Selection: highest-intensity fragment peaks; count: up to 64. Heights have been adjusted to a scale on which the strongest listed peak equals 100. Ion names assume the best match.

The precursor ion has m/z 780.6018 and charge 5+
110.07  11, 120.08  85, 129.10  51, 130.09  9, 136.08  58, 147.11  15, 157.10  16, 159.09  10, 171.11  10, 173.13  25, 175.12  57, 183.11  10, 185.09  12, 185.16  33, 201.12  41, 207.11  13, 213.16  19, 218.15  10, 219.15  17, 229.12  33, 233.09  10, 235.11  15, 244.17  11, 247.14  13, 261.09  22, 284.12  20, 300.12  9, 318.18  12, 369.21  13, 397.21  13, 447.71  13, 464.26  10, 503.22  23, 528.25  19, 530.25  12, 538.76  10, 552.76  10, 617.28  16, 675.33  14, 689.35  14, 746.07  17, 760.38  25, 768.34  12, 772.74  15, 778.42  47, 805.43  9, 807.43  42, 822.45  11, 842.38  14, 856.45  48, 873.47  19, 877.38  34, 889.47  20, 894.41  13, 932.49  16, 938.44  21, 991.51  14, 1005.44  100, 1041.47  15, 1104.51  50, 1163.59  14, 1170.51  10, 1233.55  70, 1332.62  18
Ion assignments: 175.12 -> y(1), 822.45 -> y(7), 746.07 -> y(20)^3+, 778.42 -> y(21)^3+, 807.43 -> y(22)^3+, 856.45 -> y(23)^3+, 889.47 -> y(24)^3+, 932.49 -> y(25)^3+, 528.25 -> b(5), 675.33 -> b(6), 877.38 -> b(8), 1005.44 -> b(9), 503.22 -> b(9)^2+, 1104.51 -> b(10), 552.76 -> b(10)^2+, 1233.55 -> b(11), 617.28 -> b(11)^2+, 1332.62 -> b(12), 805.43 -> y(7)-17, 157.10 -> internal-SP-28, 171.11 -> internal-GL, 173.13 -> internal-IS-28, 183.11 -> internal-IS-18, 185.09 -> internal-SP, 201.12 -> internal-IS, 207.11 -> internal-FS-28, 219.15 -> internal-VF-28, 229.12 -> internal-VE, 235.11 -> internal-FS, 247.14 -> internal-VF, 110.07 -> H immonium, 120.08 -> F immonium, 136.08 -> Y immonium
Leading candidate: YGGLHFSDQVEVFSPPGSDRASFIKNLQGISSFRR
How sure: very likely, 90%
Modified residues: none; Theoretical neutral mass: 3897.9551 Da; Precursor error: +4.5 ppm; Matched intensity: 67%; Protein: Collagen alpha-2(VI) chain (COL6A2, P12110); Location: 96-130; Species: Homo sapiens; Observed mass: 3897.973 Da; Order taken from the database: Y1-H5, S7-D8, P16-Q28, G29-R34

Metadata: Species sampled: Homo sapiens. Recorded for this sample: clinical group: histologically normal; time: adult; material: rectum; extract: basic reversed-phase peptide fractionation; method: basic reversed-phase fractionation, LTQ Orbitrap Elite; fraction: 07. Digested with trypsin. The fragmentation method was HCD.